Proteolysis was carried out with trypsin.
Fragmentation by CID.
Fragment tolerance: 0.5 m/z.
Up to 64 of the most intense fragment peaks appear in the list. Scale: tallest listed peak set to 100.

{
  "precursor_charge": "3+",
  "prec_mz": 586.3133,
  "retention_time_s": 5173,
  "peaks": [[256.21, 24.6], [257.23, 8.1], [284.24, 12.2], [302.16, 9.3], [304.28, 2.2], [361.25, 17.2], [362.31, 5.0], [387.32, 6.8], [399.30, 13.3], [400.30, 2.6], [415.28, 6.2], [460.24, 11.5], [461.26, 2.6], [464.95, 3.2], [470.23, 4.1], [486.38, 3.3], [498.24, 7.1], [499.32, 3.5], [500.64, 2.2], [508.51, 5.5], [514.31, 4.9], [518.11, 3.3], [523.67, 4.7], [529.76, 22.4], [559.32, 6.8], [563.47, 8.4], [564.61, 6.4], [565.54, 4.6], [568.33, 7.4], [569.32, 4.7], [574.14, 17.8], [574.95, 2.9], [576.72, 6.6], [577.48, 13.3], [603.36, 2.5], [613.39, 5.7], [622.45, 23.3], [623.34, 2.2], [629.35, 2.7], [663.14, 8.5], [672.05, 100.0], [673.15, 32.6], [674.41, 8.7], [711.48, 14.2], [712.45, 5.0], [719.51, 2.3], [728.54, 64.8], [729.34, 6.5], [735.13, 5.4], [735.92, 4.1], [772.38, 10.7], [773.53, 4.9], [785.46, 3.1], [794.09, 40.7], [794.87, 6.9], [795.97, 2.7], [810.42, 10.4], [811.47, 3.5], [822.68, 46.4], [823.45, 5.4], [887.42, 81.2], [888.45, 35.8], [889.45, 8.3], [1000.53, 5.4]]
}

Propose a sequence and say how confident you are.
LGMIVDLSHTSVQTQK, confident, 99%

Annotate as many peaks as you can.
284.24 b3-H2O, 302.16 b3, 464.95 y8++, 508.51 y9++, 514.31 b5, 529.76 y14+++, 603.36 y5, 622.45 y11++, 629.35 b6, 663.14 y12-H2O++, 672.05 y12++, 728.54 y13++, 794.09 y14++, 822.68 y15++

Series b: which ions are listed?
b3, b5 and b6.

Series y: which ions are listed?
y5, y8, y9, y11, y12, y13, y14 and y15.

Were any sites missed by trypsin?
None were missed.

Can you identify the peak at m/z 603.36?
Ion: y5. m/z: 603.36. Corresponds to the last 5 residues (VQTQK), charge 1+.